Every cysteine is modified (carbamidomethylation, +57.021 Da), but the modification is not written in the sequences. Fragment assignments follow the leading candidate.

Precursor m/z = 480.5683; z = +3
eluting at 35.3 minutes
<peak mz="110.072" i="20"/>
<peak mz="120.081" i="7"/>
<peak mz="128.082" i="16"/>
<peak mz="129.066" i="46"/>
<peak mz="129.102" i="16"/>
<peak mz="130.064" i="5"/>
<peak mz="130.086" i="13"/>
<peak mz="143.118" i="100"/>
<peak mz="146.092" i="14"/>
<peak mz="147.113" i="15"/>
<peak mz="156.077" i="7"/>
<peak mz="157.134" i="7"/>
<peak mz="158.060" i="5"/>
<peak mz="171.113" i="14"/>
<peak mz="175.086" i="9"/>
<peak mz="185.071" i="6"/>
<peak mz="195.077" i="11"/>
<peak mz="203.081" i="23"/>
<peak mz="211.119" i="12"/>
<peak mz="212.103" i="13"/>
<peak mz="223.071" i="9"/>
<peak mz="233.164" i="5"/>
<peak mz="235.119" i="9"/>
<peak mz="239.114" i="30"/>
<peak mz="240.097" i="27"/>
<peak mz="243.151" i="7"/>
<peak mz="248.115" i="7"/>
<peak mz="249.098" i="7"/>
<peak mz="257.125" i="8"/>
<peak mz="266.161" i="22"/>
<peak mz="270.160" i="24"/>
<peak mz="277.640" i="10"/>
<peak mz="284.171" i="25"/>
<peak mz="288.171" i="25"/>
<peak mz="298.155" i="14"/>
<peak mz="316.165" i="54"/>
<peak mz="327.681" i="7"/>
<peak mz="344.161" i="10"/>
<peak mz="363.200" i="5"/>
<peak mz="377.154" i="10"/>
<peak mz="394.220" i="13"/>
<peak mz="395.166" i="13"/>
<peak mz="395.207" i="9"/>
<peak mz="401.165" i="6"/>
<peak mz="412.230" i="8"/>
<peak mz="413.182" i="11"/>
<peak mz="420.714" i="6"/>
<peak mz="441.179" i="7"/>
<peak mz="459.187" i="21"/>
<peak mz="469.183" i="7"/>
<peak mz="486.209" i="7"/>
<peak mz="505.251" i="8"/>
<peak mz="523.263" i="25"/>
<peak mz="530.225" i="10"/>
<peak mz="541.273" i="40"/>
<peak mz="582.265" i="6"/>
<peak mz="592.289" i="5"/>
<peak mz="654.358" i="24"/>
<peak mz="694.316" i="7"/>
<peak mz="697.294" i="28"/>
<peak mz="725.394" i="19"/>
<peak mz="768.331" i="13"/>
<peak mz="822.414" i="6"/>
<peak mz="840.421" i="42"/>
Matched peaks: 147.113 y1+ | 284.171 y2+ | 412.230 y3+ | 541.273 y4+ | 654.358 y5+ | 327.681 y5++ | 725.394 y6+ | 363.200 y6++ | 840.421 y7+ | 420.714 y7++ | 129.102 y1-H2O+ | 130.086 y1-NH3+ | 266.161 y2-H2O+ | 394.220 y3-H2O+ | 395.207 y3-NH3+ | 523.263 y4-H2O+ | 822.414 y7-H2O+ | 469.183 b3-H2O+ | 582.265 b4-H2O+ | 697.294 b5-H2O+ | 768.331 b6-H2O+ | 377.154 internal-EQH-H2O | 395.166 internal-EQH | 110.072 Imm-H
First choice: [+43.0058]-Q[+0.9840]QWIDAIEQHK 75%; [+43.0058]-QQ[+0.9840]WIDAIEQHK 25%
Protein's organism: Homo sapiens; Observed mass: 1438.683 Da

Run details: The sample analysed here came from Homo sapiens. Protease for the digest: trypsin. Which fragmentation method? HCD.